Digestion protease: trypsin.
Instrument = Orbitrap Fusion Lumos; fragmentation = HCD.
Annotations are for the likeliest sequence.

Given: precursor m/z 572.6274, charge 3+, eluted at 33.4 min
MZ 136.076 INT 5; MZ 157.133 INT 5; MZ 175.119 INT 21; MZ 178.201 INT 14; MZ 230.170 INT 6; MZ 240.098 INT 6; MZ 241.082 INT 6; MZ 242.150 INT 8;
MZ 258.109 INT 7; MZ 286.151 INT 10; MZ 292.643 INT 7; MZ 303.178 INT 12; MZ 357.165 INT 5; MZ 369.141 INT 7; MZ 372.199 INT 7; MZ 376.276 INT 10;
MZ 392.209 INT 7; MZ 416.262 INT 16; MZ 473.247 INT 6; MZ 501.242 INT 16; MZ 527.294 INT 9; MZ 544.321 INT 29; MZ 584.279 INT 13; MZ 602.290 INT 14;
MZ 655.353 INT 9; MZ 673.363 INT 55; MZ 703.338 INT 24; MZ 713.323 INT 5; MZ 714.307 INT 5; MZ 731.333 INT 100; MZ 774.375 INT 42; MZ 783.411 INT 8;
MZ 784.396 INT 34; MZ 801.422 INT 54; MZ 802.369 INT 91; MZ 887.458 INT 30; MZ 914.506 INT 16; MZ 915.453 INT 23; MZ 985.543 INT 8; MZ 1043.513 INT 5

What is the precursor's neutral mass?
1714.860 Da, i.e. (m/z − 1.00728) × 3.

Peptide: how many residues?
Number of residues: 14.

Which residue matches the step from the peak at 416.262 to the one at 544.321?
Observed difference: 128.059. Matching residue: glutamine (Q). Residue mass: 128.059.

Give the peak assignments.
{"175.119": "y1", "240.098": "internal-QE-H2O", "242.150": "internal-LQ", "258.109": "internal-QE", "286.151": "y2-NH3", "292.643": "b5-H2O++", "303.178": "y2", "357.165": "b6-H2O++", "372.199": "b3", "392.209": "y6-H2O++", "416.262": "y3", "473.247": "a4", "501.242": "b4", "527.294": "y4-NH3", "544.321": "y4", "584.279": "b5-H2O", "602.290": "b5", "655.353": "y5-H2O", "673.363": "y5", "703.338": "a6", "713.323": "b6-H2O", "714.307": "b6-NH3", "731.333": "b6", "774.375": "a7", "783.411": "y6-H2O", "784.396": "y6-NH3", "801.422": "y6", "802.369": "b7", "887.458": "a8", "914.506": "y7", "915.453": "b8", "985.543": "y8", "1043.513": "b9"}

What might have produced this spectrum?
RSQETEALQEQLQR, 99%

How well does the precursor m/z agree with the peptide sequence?
Computed m/z 572.6272, giving +0.3 ppm error.